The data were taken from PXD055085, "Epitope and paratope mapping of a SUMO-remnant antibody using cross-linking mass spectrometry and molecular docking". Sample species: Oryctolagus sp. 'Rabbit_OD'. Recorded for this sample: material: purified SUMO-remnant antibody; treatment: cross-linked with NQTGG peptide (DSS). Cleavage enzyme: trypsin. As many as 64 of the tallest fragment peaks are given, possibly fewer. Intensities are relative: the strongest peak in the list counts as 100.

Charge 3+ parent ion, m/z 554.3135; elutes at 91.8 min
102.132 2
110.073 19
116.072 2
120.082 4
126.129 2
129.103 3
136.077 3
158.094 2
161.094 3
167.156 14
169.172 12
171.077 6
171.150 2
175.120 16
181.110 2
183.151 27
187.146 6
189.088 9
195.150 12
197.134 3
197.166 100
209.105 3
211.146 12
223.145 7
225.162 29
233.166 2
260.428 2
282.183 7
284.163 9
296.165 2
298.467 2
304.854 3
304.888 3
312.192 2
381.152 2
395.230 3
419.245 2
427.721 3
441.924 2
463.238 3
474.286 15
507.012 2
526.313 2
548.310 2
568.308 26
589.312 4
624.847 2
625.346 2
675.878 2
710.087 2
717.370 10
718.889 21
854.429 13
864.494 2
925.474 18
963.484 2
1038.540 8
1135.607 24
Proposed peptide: (+26)-VVSTLPIAHQDWLR
Match confidence: 80%
Also possible: none
Interpreted peaks:
102.132 2 ?
110.073 19 immonium H
116.072 2 ?
120.082 4 ?
126.129 2 ?
129.103 3 ?
136.077 3 ?
158.094 2 y_1-17
161.094 3 internal ST-28
167.156 14 ?
169.172 12 ?
171.077 6 internal ST-18
171.150 2 ?
175.120 16 y_1
181.110 2 internal AH-28
183.151 27 internal LP-28
187.146 6 ?
189.088 9 internal ST
195.150 12 ?
197.134 3 ?
197.166 100 a_2
209.105 3 internal AH
211.146 12 internal LP
223.145 7 ?
225.162 29 b_2
233.166 2 ?
260.428 2 ?
282.183 7 internal PIA
284.163 9 ?
296.165 2 ?
298.467 2 ?
304.854 3 ?
304.888 3 ?
312.192 2 b_3
381.152 2 internal HQD
395.230 3 b_4-18
419.245 2 internal PIAH
427.721 3 y_6^2+
441.924 2 ?
463.238 3 y_7^2+
474.286 15 y_3
507.012 2 ?
526.313 2 ?
548.310 2 precursor-18^3+
568.308 26 y_9^2+
589.312 4 y_4
624.847 2 y_10^2+
625.346 2 y_10^2+ isotope
675.878 2 ?
710.087 2 ?
717.370 10 y_5
718.889 21 y_12^2+
854.429 13 y_6
864.494 2 ?
925.474 18 y_7
963.484 2 ?
1038.540 8 y_8
1135.607 24 y_9